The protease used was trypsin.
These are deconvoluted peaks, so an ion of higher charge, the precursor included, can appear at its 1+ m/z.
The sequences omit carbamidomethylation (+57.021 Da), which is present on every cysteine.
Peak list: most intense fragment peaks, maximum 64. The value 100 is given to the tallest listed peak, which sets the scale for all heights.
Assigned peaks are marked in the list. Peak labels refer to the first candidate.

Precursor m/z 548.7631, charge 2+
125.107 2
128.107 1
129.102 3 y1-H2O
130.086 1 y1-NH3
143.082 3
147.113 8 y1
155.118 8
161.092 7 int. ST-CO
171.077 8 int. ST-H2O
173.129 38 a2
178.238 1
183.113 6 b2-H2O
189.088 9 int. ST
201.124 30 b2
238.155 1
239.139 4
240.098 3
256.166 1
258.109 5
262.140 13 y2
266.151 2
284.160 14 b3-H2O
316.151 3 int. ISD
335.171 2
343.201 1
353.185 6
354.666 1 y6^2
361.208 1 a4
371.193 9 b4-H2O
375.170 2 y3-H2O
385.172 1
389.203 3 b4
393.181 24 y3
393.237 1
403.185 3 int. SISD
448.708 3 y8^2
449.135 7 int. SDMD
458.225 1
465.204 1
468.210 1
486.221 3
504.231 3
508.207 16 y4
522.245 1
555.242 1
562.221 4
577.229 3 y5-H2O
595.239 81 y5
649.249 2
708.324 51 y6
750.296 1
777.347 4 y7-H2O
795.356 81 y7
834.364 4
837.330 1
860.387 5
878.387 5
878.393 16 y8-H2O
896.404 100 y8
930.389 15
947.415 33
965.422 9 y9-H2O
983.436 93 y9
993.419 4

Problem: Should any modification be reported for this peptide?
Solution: Modifications to report: none.

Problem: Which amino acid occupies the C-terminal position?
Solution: The residue is lysine (K).

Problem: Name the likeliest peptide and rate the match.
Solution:
#1 LSTSISDMDK (almost certain, 99%)

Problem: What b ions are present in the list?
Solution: b2 and b4.